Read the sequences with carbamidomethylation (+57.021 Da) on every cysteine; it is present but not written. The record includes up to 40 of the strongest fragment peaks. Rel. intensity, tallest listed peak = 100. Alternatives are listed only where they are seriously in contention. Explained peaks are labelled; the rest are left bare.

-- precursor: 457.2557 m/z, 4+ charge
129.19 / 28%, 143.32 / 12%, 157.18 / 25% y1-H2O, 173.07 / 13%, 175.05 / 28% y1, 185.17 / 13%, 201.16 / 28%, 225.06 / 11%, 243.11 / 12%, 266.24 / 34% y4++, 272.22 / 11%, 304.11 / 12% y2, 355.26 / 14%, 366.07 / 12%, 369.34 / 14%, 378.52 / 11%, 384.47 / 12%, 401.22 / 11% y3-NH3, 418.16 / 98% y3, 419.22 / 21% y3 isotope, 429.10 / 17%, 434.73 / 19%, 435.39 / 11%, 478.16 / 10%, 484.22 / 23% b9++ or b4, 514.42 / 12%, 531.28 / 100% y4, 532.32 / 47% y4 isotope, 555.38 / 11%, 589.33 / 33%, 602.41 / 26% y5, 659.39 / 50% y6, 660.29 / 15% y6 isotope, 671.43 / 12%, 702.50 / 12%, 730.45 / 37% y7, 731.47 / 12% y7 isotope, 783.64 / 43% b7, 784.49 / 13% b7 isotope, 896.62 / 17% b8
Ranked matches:
* LKELEGLLAEAGALNER, firm
PTMs: none | Calculated mass: 1824.9945 Da | Precursor error: -0.5 ppm | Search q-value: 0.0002

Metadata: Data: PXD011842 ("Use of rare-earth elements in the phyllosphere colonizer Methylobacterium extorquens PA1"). The sample is from Methylorubrum extorquens PA1. The sample: strain: PA1; material: bacterial cells. The digest was prepared with trypsin. Precursors were fragmented using HCD; instrument: Orbitrap Fusion. MS2 resolution: low (0.5 m/z tolerance).